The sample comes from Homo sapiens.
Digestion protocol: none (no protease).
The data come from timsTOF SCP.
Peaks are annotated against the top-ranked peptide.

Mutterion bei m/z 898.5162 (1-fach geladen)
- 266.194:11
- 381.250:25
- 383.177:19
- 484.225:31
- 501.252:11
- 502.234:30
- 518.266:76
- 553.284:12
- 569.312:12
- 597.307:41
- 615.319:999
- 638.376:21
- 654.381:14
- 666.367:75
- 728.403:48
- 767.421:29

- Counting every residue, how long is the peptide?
  Peptide length = 9 residues.

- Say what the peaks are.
  y5	518.266
y6	615.319
y7	728.403
b4	381.250
b7	666.367
b8	767.421
y6-H2O	597.307
a7	638.376
internal PPGM	383.177
internal PPGMT	484.225

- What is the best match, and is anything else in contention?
  GLLPPGMTI (0.98)

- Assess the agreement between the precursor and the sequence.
  The calculated m/z equals 898.5067; accordingly, the error equals +10.6 ppm.

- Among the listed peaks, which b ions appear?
  b4, b7 and b8.

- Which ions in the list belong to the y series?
  y5, y6 and y7.